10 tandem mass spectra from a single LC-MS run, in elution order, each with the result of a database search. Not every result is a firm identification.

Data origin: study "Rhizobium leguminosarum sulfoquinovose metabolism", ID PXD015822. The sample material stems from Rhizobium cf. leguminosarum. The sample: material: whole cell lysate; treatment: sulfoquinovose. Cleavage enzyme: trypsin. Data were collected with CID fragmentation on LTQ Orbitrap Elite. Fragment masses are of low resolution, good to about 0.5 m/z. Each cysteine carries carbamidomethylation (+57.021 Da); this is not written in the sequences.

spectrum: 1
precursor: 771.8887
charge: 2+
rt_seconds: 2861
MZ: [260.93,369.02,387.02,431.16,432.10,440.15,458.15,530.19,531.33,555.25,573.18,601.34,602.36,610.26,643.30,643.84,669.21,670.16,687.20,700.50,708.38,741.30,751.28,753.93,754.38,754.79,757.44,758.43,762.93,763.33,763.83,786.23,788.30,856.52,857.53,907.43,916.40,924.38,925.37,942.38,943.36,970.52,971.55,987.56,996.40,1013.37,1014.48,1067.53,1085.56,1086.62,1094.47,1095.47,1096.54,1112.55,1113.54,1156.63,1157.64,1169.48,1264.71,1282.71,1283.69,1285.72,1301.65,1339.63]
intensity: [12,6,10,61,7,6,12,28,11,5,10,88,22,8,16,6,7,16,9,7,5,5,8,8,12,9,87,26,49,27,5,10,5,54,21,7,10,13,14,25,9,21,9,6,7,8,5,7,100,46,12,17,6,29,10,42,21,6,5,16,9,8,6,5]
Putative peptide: AGEEAN[+0.9840]NVGVAVGLGGK
Confidence: high, 85%
Alternative assignments: AGEEANN[+0.9840]VGVAVGLGGK, very low, 10%
Same sequence; the site is what is uncertain.
Peak identities, taking the likeliest candidate:
369.02	b4-H2O
387.02	b4
431.16	y5
432.10	y5 isotope
440.15	b5-H2O
458.15	b5
530.19	y6
531.33	y6 isotope
555.25	b6-H2O
573.18	b6
601.34	y7
602.36	y7 isotope
643.30	y14^2
669.21	b7-H2O
670.16	b7-NH3
687.20	b7
700.50	y8
757.44	y9
758.43	y9 isotope
762.93	parent-H2O^2
786.23	b8
856.52	y10
857.53	y10 isotope
924.38	b10-H2O
925.37	b10-NH3
942.38	b10
943.36	b10 isotope
970.52	y11
971.55	y11 isotope
996.40	b11-NH3
1013.37	b11
1014.48	b11 isotope
1067.53	y12-H2O
1085.56	y12
1086.62	y12 isotope
1094.47	b12-H2O
1095.47	b12-NH3
1096.54	b12-NH3 isotope
1112.55	b12
1113.54	b12 isotope
1156.63	y13
1157.64	y13 isotope
1169.48	b13
1264.71	b14-H2O
1282.71	b14
1283.69	b14 isotope
1285.72	y14
1339.63	b15

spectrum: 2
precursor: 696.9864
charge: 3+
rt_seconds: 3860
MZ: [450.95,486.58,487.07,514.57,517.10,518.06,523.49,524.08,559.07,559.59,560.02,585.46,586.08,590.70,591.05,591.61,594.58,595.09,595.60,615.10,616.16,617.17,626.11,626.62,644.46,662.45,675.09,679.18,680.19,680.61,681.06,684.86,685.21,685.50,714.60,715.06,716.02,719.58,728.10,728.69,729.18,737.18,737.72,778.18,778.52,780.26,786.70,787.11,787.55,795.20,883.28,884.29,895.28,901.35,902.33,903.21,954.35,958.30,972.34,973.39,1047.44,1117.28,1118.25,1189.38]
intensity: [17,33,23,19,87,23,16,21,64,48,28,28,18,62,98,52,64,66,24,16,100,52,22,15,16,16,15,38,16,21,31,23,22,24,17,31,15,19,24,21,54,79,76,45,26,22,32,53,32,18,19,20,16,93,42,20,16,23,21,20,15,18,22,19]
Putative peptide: HDYEGLDTDAAN[+0.9840]GLVDNLR
Confidence: moderate, 75%
Alternative assignments: something else, very low, 25%
Peak identities:
486.58	y9^2
514.57	b9-H2O^2
517.10	y4
518.06	y4 isotope
523.49	b9^2
559.07	b10^2
595.09	b11^2
616.16	y5
617.17	y5 isotope
681.06	b13^2
715.06	b6
716.02	b6 isotope
729.18	y6
737.18	b14^2
787.11	b15^2
883.28	y8-H2O
884.29	y8-NH3
901.35	y8
902.33	y8 isotope
958.30	b18^2
972.34	y9
1117.28	b10

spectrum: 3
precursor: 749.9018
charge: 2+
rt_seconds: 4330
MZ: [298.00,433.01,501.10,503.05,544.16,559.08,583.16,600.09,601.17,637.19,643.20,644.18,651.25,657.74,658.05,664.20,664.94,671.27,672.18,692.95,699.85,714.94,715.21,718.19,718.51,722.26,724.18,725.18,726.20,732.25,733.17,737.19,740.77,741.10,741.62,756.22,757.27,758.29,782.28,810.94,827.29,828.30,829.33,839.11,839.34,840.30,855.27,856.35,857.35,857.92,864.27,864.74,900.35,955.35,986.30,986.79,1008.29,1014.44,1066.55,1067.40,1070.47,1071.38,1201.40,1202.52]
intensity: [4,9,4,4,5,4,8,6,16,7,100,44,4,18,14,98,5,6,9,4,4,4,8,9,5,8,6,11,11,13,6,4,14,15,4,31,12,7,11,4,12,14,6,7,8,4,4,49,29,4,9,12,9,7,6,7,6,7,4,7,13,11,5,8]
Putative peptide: AIIMN[+0.9840]QALPIEER
Confidence: very high, 98%
Peak identities:
298.00	b3
433.01	y3
544.16	b5
601.17	y10^2
643.20	y5
644.18	y5 isotope
657.74	y11^2
672.18	b6
715.21	a7
725.18	b7-H2O
726.20	b7-NH3
741.10	parent-H2O^2
756.22	y6
757.27	y6 isotope
827.29	y7
828.30	a8
839.34	b8-NH3
840.30	b8-NH3 isotope
856.35	b8
857.35	b8 isotope
955.35	y8
1066.55	b10
1070.47	y9
1201.40	y10

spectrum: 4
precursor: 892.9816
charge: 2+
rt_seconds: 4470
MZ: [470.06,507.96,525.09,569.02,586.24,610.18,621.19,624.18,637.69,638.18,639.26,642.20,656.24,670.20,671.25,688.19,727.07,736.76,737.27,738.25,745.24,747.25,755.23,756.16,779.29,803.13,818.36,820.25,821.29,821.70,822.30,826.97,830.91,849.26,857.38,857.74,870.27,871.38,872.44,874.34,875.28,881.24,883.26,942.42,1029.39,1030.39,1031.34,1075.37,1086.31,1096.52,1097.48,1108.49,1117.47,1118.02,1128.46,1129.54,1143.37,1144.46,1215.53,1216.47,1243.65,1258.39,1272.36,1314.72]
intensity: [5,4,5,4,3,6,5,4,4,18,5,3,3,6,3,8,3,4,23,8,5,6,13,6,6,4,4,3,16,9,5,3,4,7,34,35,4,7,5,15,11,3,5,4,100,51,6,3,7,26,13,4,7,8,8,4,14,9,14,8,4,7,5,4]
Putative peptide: GAIDIVSVPGQGSEVSLR as its M+1 isotope
Confidence: high, 90%
Peak identities:
470.06	b5
586.24	y5-NH3
638.18	b7-H2O
656.24	b7
737.27	b8-H2O
738.25	b8-H2O isotope
747.25	y7
755.23	b8
756.16	b8 isotope
857.38	y8-H2O
1029.39	y10
1030.39	y10 isotope
1128.46	y11
1129.54	y11 isotope
1215.53	y12
1216.47	y12 isotope
1314.72	y13

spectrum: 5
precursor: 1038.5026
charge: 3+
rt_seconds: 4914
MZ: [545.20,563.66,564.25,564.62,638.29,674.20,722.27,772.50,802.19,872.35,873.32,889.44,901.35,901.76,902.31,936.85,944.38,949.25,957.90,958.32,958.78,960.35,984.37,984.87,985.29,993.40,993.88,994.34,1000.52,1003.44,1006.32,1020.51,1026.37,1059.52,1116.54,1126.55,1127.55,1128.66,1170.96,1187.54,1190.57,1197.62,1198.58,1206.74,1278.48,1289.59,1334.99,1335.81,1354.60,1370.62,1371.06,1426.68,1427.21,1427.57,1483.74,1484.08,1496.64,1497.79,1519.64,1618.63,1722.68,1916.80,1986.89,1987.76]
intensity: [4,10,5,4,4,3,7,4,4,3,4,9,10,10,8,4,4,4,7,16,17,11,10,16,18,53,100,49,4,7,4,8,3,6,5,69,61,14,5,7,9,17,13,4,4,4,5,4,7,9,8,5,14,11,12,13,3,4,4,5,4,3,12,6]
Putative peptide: no reliable match

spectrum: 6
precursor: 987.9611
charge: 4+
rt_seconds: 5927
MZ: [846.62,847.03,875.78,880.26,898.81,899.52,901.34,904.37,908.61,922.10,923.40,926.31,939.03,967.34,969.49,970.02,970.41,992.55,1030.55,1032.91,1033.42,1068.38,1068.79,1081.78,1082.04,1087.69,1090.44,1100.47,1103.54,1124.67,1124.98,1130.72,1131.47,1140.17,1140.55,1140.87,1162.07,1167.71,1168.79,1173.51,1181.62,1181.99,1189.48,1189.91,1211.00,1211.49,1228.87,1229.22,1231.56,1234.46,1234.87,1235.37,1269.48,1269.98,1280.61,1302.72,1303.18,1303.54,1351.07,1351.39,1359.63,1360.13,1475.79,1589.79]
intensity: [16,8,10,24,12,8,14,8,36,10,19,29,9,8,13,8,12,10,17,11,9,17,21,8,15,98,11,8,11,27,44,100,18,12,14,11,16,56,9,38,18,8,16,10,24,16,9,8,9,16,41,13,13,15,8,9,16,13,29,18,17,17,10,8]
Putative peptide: FVALQEGNDCIYCVVDMHALTAQLVHEDMPSQTR as its M+1 isotope
Confidence: high, 95%
Peak identities:
847.03	y22^3
1087.69	y28^3
1090.44	y19^2
1100.47	y9
1130.72	y29^3
1140.17	y20^2
1173.51	y30^3
1189.48	y21^2
1234.87	y32^3
1269.98	y22^2
1351.07	y23^2

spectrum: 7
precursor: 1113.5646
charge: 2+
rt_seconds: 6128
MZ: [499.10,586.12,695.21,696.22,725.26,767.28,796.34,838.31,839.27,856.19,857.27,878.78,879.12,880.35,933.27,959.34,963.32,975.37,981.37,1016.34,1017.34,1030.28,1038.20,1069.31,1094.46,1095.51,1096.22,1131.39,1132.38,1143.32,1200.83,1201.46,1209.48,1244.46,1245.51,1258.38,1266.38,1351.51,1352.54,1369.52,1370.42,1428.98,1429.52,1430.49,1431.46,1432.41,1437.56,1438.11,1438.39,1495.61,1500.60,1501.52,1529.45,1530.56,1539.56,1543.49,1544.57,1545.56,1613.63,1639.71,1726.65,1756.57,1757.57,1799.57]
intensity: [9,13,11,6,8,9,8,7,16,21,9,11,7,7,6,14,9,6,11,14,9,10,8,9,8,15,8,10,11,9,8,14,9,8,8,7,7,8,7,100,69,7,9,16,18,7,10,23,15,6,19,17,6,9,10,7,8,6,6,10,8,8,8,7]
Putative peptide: VVNIADLMPELANDGSPNSLR as its M+1 isotope
Confidence: high, 90%
Peak identities:
586.12	y5
725.26	b7
838.31	b8-H2O
839.27	b8-NH3
856.19	b8
857.27	b8 isotope
959.34	y9
1030.28	y10
1143.32	y11
1351.51	y13-H2O
1369.52	y13
1370.42	y13 isotope
1495.61	b14
1500.60	y14
1501.52	y14 isotope
1613.63	y15
1639.71	b16

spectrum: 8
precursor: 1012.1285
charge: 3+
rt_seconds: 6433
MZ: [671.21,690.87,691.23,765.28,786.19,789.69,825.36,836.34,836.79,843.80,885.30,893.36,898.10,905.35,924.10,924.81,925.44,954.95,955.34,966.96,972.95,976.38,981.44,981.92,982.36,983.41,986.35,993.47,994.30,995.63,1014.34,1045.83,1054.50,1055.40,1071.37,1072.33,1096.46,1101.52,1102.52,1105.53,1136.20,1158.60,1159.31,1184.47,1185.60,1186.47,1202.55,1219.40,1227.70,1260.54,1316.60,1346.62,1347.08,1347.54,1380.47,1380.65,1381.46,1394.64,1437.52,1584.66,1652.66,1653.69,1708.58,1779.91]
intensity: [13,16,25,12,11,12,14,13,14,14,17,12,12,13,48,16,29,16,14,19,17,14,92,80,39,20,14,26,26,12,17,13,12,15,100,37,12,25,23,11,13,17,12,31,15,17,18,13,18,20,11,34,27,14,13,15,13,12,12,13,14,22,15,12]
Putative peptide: RGDAEWAVTDPYSFGPVLGPMDDYFAR as its M+2 isotope
Confidence: high, 90%
Peak identities:
671.21	y5
690.87	y12^2
786.19	y6 or b7
836.79	y15^2
885.30	b8
924.81	b17^2
981.44	b18^2
986.35	b9
1014.34	y8
1071.37	y9
1072.33	y9 isotope
1101.52	b10
1184.47	y10
1185.60	y10 isotope
1380.65	y12
1381.46	y12 isotope
1437.52	y13
1584.66	y14
1652.66	b15
1653.69	y15-H2O

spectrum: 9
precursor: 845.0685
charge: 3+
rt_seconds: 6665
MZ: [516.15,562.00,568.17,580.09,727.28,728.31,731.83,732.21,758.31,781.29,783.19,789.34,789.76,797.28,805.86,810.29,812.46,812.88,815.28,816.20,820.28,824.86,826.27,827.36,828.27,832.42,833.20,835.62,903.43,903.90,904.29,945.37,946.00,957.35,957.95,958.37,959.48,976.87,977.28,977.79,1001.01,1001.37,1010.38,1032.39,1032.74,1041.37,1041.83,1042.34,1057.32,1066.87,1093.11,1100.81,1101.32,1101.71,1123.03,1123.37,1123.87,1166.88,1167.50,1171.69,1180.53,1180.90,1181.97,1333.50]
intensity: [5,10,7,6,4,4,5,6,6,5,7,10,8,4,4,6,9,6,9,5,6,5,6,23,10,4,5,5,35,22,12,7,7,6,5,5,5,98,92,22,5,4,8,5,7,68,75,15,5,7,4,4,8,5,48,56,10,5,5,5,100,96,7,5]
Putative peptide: TADYEFDLDAEIASFFEPAKPR as its M+1 isotope
Confidence: high, 90%
Peak identities:
580.09	b5
727.28	b6
789.34	y14^2
827.36	y7-NH3
828.27	y7-NH3 isotope
903.43	y16^2
976.87	y17^2
1041.83	y18^2
1123.37	y19^2
1180.53	y20^2

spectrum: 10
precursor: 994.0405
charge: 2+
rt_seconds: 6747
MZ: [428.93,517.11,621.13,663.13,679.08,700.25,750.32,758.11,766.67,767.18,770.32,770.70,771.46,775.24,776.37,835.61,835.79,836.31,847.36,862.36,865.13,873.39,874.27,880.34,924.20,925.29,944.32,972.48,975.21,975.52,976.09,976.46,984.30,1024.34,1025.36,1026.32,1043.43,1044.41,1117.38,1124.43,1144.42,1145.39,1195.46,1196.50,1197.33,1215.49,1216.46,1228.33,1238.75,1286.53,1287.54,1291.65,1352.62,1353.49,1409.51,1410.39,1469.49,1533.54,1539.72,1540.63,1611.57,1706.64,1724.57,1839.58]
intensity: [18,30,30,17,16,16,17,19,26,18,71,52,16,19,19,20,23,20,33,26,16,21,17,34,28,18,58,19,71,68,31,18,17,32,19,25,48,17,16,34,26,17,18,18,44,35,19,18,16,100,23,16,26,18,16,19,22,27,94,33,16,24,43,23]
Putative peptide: TLTMPGVAATVADQIAALSR as its M+1 isotope
Confidence: very high, 99%
Peak identities:
517.11	y5
700.25	b7
770.32	y16^2
835.79	y17^2
873.39	y8
944.32	y9
984.30	parent-H2O^2
1024.34	b11-H2O
1026.32	y10-NH3
1043.43	y10
1044.41	y10 isotope
1144.42	y11
1145.39	y11 isotope
1215.49	y12
1216.46	y12 isotope
1228.33	b13
1286.53	y13
1287.54	y13 isotope
1469.49	b15
1539.72	y16
1611.57	b17